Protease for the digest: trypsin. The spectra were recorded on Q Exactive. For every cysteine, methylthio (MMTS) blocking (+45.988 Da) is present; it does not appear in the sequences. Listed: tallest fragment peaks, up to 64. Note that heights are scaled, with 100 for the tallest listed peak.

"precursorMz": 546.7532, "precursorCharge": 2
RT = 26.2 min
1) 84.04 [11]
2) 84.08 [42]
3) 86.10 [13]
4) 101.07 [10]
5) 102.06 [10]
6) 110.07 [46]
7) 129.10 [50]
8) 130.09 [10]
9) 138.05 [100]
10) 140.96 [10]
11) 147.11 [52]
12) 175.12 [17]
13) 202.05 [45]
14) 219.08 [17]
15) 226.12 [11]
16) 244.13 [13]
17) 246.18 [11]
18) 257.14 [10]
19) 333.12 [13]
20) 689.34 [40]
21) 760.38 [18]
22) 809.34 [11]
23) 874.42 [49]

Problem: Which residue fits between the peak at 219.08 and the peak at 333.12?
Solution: Here the gap is 114.04, a match for asparagine (N) with its residue mass of 114.04.

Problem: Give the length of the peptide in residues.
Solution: The peptide is 10 residues long.

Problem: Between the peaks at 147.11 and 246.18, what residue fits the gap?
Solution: Spacing 99.07 -> valine (V), residue mass 99.07.

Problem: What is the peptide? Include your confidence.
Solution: AM(ox)NAAENEVK
Probability: 0.99
Other possibilities: none found

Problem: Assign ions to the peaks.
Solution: 84.04 = imm E-H2O; 84.08 = imm K-NH3; 102.06 = imm E; 129.10 = y1-H2O; 130.09 = y1-NH3; 147.11 = y1; 219.08 = b2; 246.18 = y2; 333.12 = b3; 689.34 = y6; 760.38 = y7; 874.42 = y8